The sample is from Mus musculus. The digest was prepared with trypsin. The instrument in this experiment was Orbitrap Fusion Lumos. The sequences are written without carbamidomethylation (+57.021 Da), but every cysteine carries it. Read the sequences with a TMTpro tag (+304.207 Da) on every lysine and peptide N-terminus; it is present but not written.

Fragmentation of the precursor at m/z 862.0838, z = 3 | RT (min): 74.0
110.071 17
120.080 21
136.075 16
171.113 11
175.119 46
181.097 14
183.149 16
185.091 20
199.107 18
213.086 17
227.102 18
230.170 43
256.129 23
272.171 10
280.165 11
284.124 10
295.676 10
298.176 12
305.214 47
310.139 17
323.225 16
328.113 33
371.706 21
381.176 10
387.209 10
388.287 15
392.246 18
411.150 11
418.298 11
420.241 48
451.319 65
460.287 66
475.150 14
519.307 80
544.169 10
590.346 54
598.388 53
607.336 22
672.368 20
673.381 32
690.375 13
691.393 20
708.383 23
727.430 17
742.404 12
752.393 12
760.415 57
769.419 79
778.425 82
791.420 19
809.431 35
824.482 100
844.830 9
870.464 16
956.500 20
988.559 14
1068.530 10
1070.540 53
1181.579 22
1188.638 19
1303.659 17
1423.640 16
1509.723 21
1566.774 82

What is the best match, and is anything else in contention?
SQSTTFNPDDM(+15.99)SEPEFK
Confidence in the match: firm, 99%

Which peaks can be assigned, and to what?
- imm(F), 120.080
- tag ion, 305.214
- PDD internal, 328.113
- b1, 392.246
- y1, 451.319
- PDDM(+15.99) internal, 475.150
- y2, 598.388
- b3, 607.336
- b4-H2O, 690.375
- b4, 708.383
- y3, 727.430
- b5-H2O, 791.420
- b5, 809.431
- y4, 824.482
- b6, 956.500
- b7, 1070.540

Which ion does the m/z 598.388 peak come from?
mz=598.388; ion=y2; description=the last 2 residues (FK), charge 1+